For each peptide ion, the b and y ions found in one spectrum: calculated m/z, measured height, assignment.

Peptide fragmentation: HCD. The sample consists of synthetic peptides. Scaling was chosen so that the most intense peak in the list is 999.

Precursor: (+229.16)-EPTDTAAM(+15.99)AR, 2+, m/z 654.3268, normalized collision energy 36
175.119	260	y1
246.156	120	y2
359.213	999	b1
636.313	180	y6
672.340	460	b4
773.388	90	b5
844.425	140	b6
915.462	170	b7
949.441	280	y9

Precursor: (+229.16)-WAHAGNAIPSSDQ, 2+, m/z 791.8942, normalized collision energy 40
147.076	360	y1
262.103	210	y2
349.135	60	y3
416.250	270	b1
433.727	999	b6^2
436.167	70	y4
469.246	430	b7^2
487.287	490	b2
533.220	270	y5
624.346	430	b3
695.383	190	b4
752.404	100	b5
866.447	529	b6
937.484	330	b7
1050.568	40	b8

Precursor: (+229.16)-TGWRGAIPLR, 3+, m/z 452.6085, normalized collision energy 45
175.119	999	y1
193.132	40	y3^2
288.203	80	y2
331.218	170	b1
365.714	130	b4^2
385.256	440	y3
388.239	300	b2
394.224	160	b5^2
429.743	420	b6^2
486.285	120	b7^2
498.340	80	y4
513.304	30	y9^2
534.811	10	b8^2
569.377	60	y5
574.319	150	b3
591.353	170	b9^2
626.398	340	y6
787.441	100	b5
858.478	60	b6
971.562	10	b7

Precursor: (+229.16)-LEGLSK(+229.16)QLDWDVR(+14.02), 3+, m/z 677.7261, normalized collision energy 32
189.135	80	y1
288.203	929	y2
343.254	30	b1
472.297	30	b2
529.318	10	b3
543.850	30	b6^2
589.309	90	y4
607.879	30	b7^2
664.421	40	b8^2
721.935	300	b9^2
780.441	30	y11^2
814.974	20	b10^2
844.962	30	y12^2
872.488	999	b11^2
922.022	30	b12^2

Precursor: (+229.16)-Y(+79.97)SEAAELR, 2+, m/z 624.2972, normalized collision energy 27
175.119	290	y1
288.203	999	y2
417.246	50	y3
473.200	40	b1
488.283	60	y4
559.320	160	y5
689.274	120	b3
760.312	60	b4
775.394	20	y7
831.349	90	b5
960.391	579	b6
1073.475	120	b7

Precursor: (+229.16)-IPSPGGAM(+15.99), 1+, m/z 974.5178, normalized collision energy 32
166.053	40	y1
237.090	20	y2
294.112	30	y3
343.254	999	b1
351.133	20	y4
440.307	80	b2
448.186	849	y5
527.339	430	b3
535.218	90	y6
632.271	519	y7
681.413	60	b5
738.435	80	b6
809.472	150	b7

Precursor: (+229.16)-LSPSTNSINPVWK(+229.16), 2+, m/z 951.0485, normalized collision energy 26
343.254	659	b1
376.276	729	y1
430.286	999	b2
562.355	739	y2
614.371	80	b4
661.423	50	y3
715.419	90	b5
736.409	120	y11^2
758.476	919	y4
779.925	150	y12^2
829.462	150	b6
872.519	500	y5
916.494	190	b7
985.603	110	y6
1029.578	340	b8
1072.635	160	y7
1143.621	629	b9
1186.678	120	y8
1240.673	40	b10
1287.726	60	y9
1339.742	360	b11
1374.758	50	y10
1471.811	490	y11
1525.821	150	b12
1558.843	300	y12

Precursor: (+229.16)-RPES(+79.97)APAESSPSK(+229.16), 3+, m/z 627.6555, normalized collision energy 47
193.639	40	b1^2
242.166	40	b2^2
280.684	190	y3^2
306.687	759	b3^2
367.716	20	y5^2
376.276	549	y1
386.271	290	b1
463.308	799	y2
483.324	30	b2
516.282	20	y8^2
560.361	999	y3
612.367	160	b3
647.393	270	y4
734.425	220	y5
863.467	70	y6
934.504	40	y7
1031.557	40	y8

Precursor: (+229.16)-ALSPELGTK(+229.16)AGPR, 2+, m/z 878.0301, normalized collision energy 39
175.119	120	y1
272.172	50	y2
301.207	999	b1
329.193	90	y3
400.230	90	y4
414.291	719	b2
501.323	470	b3
514.824	40	y8^2
627.872	100	y10^2
671.388	70	y11^2
678.419	50	b9^2
713.937	50	b10^2
727.419	130	b5
727.930	30	y12^2
742.448	60	b11^2
757.488	40	y5
790.974	20	b12^2
840.503	50	b6
858.536	30	y6
897.524	30	b7
915.557	90	y7
1028.641	140	y8
1157.684	30	y9
1254.737	320	y10
1341.769	200	y11
1426.867	20	b10
1454.853	100	y12
1580.941	50	b12

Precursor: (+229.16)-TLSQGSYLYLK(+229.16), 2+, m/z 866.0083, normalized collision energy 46
331.218	999	b1
376.276	440	y1
444.302	430	b2
489.360	190	y2
531.334	310	b3
652.423	120	y3
659.393	190	b4
716.414	270	b5
765.507	30	y4
803.446	310	b6
966.509	90	b7
1079.593	30	b8

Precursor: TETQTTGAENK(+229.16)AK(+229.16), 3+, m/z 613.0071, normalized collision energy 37
231.098	330	b2
332.145	70	b3
376.276	100	y1
402.789	60	y3^2
447.313	100	y2
459.810	200	y4^2
524.332	190	y5^2
559.850	150	y6^2
588.361	769	y7^2
638.885	909	y8^2
689.409	999	y9^2
753.438	190	y10^2
803.962	290	y11^2

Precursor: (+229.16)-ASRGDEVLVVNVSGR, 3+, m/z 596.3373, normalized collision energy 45
175.119	410	y1
232.140	110	y2
272.674	110	b3^2
301.207	100	b1
319.172	180	y3
358.698	999	b5^2
388.239	90	b2
418.241	150	y4
423.219	729	b6^2
472.754	450	b7^2
529.296	799	b8^2
532.284	340	y5
544.340	20	b3
578.830	480	b9^2
601.362	30	b4
628.364	110	b10^2
631.352	470	y6
685.385	80	b11^2
716.389	140	b5
730.421	370	y7
806.946	30	b14^2
843.505	280	y8
845.431	180	b6
942.573	130	y9
944.500	140	b7
1057.584	190	b8
1071.616	150	y10
1156.652	80	b9
1186.643	20	y11
1243.664	70	y12
1255.721	10	b10
1369.764	10	b11

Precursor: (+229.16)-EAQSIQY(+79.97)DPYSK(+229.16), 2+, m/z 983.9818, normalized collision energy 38
359.213	270	b1
376.276	300	y1
430.250	220	b2
463.308	290	y2
558.308	260	b3
626.371	40	y3
645.341	270	b4
723.424	999	y4
758.425	160	b5
838.451	100	y5
886.483	140	b6
1081.480	30	y6
1129.513	60	b7
1244.540	220	b8

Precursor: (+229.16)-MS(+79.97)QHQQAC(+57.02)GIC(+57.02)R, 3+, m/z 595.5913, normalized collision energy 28
175.119	340	y1
335.150	110	y2
397.167	370	b4^2
448.234	90	y3
461.196	669	b5^2
496.724	200	y8^2
505.255	410	y4
525.225	470	b6^2
528.209	60	b2
560.744	220	b7^2
565.253	320	y9^2
629.282	120	y10^2
665.286	619	y5
669.270	90	b9^2
725.812	70	b10^2
736.323	999	y6
793.327	260	b4
805.827	70	b11^2
864.381	879	y7
992.440	450	y8